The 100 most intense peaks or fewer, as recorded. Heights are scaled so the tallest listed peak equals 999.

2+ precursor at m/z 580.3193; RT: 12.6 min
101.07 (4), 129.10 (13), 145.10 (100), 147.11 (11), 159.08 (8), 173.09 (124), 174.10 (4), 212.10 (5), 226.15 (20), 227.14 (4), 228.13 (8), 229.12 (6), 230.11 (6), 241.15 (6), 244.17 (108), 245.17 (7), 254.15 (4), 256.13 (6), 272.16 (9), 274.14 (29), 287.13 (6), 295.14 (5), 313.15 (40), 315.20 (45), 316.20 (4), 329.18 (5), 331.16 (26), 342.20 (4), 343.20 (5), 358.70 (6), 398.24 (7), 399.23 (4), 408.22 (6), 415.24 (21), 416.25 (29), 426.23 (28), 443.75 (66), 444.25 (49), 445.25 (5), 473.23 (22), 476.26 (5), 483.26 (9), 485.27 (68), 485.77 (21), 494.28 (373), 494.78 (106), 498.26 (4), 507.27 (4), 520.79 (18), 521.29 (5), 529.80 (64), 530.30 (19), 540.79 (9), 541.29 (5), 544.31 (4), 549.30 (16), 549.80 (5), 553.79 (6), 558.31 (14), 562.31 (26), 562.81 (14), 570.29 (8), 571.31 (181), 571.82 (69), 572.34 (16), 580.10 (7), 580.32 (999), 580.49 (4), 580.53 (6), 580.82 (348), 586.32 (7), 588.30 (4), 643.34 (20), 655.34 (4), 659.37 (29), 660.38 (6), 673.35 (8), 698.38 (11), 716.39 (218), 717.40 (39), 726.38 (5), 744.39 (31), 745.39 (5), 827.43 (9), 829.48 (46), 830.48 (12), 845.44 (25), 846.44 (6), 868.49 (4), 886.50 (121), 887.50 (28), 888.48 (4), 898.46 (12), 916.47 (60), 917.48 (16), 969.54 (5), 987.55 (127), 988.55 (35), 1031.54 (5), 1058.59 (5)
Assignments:
- y(1)-H2O, 129.10
- a(2), 145.10
- y(1), 147.11
- TG internal, 159.08
- b(2), 173.09
- b(2)+i, 174.10
- ATG-H2O internal, 212.10
- y(2)-H2O, 226.15
- y(2)-NH3, 227.14
- GLG internal, 228.13
- ATG internal, 230.11
- y(2), 244.17
- y(2)+i, 245.17
- TGL-H2O internal, 254.15
- b(3)-H2O, 256.13
- TGL internal, 272.16
- b(3), 274.14
- b(4)-H2O, 313.15
- y(3), 315.20
- y(3)+i, 316.20
- KEA internal, 329.18
- b(4), 331.16
- ATGL internal, 343.20
- b(8)(2+), 358.70
- y(8)(2+), 415.24
- a(5), 416.25
- b(5)-H2O, 426.23
- y(9)(2+), 443.75
- b(5), 444.25
- b(5)+i, 445.25
- b(6)-H2O, 483.26
- y(10)-H2O(2+), 485.27
- y(10)-H2O(2+)+i, 485.77
- y(10)(2+), 494.28
- y(10)(2+)+i, 494.78
- b(11)-H2O(2+), 498.26
- b(11)(2+), 507.27
- y(11)-H2O(2+), 520.79
- y(11)-H2O(2+)+i, 521.29
- y(11)(2+), 529.80
- y(11)(2+)+i, 530.30
- b(7)-H2O, 570.29
- prec-H2O(2+), 571.31
- prec-H2O(2+)+i, 571.82
- y(5), 572.34
- prec(2+), 580.32
- prec(2+)+i, 580.82
- b(7), 588.30
- y(6), 659.37
- y(6)+i, 660.38
- b(8)-H2O, 698.38
- b(8), 716.39
- b(8)+i, 717.40
- b(9)-H2O, 827.43
- y(8), 829.48
- y(8)+i, 830.48
- b(9), 845.44
- b(9)+i, 846.44
- y(9)-H2O, 868.49
- y(9), 886.50
- y(9)+i, 887.50
- a(10), 888.48
- b(10)-H2O, 898.46
- b(10), 916.47
- b(10)+i, 917.48
- y(10)-H2O, 969.54
- y(10), 987.55
- y(10)+i, 988.55
- y(11), 1058.59
Ranking:
  TATGLGSKEAPK - 99%
Monoisotopic mass: 1158.6245 Da
Precursor mass error: -0.3 ppm
Cleavages seen: 11 of 11
Precursor neutral mass: 1158.624 Da
Order not shown by the fragments: none

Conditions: Instrument used: Orbitrap Fusion ETD. Fragmentation used: HCD. Source: synthetic peptides.